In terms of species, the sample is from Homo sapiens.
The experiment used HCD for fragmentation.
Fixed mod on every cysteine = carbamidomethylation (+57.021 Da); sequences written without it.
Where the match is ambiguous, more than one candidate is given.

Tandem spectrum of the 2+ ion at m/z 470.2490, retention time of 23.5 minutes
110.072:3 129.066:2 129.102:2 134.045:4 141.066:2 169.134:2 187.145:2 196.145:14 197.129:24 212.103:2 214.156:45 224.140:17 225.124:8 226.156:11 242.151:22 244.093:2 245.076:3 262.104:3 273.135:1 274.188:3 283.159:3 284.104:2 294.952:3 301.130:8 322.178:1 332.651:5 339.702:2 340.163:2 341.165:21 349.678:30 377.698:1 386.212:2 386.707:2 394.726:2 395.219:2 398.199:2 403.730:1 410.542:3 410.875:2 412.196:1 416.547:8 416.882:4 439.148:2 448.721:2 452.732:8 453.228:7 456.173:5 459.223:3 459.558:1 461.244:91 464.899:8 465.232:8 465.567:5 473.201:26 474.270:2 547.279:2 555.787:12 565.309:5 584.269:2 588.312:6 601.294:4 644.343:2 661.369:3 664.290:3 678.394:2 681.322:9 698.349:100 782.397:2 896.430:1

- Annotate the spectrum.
  134.045 (y1); 212.103 (internal PN); 214.156 (a2); 224.140 (b2-H2O); 225.124 (b2-NH3); 226.156 (internal PK); 242.151 (b2); 244.093 (y2-H2O); 245.076 (y2-NH3); 262.104 (y2); 322.178 (b3-NH3); 339.702 (b6^2); 340.163 (internal PNQ); 341.165 (y6-NH3^2); 349.678 (y6^2); 394.726 (b7-H2O^2); 395.219 (b7-NH3^2); 403.730 (b7^2); 456.173 (y4-NH3); 461.244 (precursor-H2O^2); 473.201 (y4); 565.309 (internal PKPNQ); 584.269 (y5-NH3); 601.294 (y5); 661.369 (b6-NH3); 678.394 (b6); 681.322 (y6-NH3); 698.349 (y6)

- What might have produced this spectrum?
  QLPKPNQD (confidence 0.98)

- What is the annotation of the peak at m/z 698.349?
  You are looking at y6 at m/z 698.349, which corresponds to the last 6 residues (PKPNQD), charge 1+.